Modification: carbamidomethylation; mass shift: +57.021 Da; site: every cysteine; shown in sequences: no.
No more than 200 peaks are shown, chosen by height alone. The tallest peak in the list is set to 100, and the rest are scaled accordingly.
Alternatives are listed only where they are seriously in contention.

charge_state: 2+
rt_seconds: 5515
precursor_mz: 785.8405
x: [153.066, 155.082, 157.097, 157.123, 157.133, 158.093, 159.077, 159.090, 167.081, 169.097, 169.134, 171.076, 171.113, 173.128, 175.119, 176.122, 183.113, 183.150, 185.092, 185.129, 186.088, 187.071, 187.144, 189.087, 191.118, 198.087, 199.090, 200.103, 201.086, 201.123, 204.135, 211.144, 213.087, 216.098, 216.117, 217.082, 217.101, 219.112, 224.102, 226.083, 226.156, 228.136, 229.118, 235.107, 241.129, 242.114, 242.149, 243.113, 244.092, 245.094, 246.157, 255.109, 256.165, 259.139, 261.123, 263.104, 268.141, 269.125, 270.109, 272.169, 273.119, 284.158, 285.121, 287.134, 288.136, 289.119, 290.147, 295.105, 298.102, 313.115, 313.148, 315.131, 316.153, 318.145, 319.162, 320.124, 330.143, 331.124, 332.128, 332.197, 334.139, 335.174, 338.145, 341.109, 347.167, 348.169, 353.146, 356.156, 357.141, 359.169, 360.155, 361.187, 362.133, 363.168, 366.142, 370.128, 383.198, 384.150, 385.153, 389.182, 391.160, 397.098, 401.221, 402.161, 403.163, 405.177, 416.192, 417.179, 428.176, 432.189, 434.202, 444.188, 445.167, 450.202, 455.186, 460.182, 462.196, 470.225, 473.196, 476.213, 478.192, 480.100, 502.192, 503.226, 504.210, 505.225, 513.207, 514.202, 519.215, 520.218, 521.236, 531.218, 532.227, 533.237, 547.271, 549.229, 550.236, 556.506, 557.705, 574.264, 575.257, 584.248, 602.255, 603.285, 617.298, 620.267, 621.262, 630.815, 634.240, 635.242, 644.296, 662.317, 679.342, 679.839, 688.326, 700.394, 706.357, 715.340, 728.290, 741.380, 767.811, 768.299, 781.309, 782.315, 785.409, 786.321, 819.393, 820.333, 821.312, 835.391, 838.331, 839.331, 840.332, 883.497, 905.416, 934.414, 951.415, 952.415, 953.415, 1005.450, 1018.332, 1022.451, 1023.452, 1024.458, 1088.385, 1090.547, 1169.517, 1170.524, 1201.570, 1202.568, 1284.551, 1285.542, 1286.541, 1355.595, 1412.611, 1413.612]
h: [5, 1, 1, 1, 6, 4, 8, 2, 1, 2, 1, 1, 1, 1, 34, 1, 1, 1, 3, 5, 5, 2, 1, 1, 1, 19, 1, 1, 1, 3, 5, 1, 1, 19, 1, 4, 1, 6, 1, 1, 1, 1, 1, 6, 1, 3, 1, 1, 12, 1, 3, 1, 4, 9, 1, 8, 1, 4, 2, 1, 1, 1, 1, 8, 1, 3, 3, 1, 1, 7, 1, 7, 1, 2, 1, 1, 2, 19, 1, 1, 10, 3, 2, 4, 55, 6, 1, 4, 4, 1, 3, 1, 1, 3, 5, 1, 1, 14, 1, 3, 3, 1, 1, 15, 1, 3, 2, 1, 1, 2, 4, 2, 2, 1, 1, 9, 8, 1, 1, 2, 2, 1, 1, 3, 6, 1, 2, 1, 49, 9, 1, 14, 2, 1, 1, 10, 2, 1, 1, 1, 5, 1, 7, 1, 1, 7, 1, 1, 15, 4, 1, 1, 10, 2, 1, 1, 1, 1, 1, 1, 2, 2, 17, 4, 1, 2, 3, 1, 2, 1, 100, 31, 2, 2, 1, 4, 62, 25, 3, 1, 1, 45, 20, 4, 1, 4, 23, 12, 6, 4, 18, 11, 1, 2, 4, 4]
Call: ASGADFALGFDGDGDR - 99%
Formula: C66H95N19O26
Theoretical neutral mass: 1569.6696 Da
Explained intensity: 76%
From protein: Phosphomannomutase/phosphoglucomutase (algC, Q5LUV6)
Residues: 248-263
Neutral mass: 1569.666 Da
Residues the ladder does not order: A1-S2
Peak labels: 157.133 (internal AL-CO), 158.093 (y1-NH3), 159.077 (b2), 171.113 (internal LG), 175.119 (y1), 176.122 (y1 isotope), 185.129 (internal AL), 187.071 (internal AD), 191.118 (internal FA-CO), 198.087 (b3-H2O), 199.090 (b3-H2O isotope), 216.098 (b3), 217.101 (b3 isotope), 219.112 (internal FA), 235.107 (internal DF-CO), 242.149 (internal ALG), 244.092 (internal GAD), 245.094 (internal GAD isotope), 259.139 (a4), 263.104 (internal DF), 269.125 (b4-H2O), 273.119 (y2-NH3), 287.134 (b4), 288.136 (b4 isotope), 290.147 (y2), 320.124 (internal GFD), 330.143 (y3-NH3), 331.124 (internal SGAD), 332.128 (internal SGAD isotope), 332.197 (internal FAL), 334.139 (internal ADF), 347.167 (y3), 348.169 (y3 isotope), 384.150 (b5-H2O), 385.153 (b5-H2O isotope), 391.160 (internal GADF), 402.161 (b5), 403.163 (b5 isotope), 405.177 (internal ADFA), 444.188 (y4-H2O), 445.167 (y4-NH3), 462.196 (y4), 476.213 (y9²⁺), 502.192 (y5-NH3), 519.215 (y5), 520.218 (y5 isotope), 521.236 (a6), 531.218 (b6-H2O), 549.229 (b6), 550.236 (b6 isotope), 602.255 (b7-H2O), 620.267 (b7), 634.240 (y6), 635.242 (y6 isotope), 715.340 (b8-H2O), 781.309 (y7), 782.315 (y7 isotope), 821.312 (y8-NH3), 838.331 (y8), 839.331 (y8 isotope), 840.332 (y8 2nd isotope), 951.415 (y9), 952.415 (y9 isotope), 953.415 (y9 2nd isotope), 1022.451 (y10), 1023.452 (y10 isotope), 1024.458 (y10 2nd isotope), 1169.517 (y11), 1170.524 (y11 isotope), 1284.551 (y12), 1355.595 (y13), 1412.611 (y14), 1413.612 (y14 isotope)

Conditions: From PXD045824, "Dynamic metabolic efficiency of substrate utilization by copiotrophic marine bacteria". Species listed for the study: Alteromonas macleodii and Ruegeria pomeroyi DSS-3. Peptides were generated by digestion with trypsin. Which instrument? Orbitrap Fusion.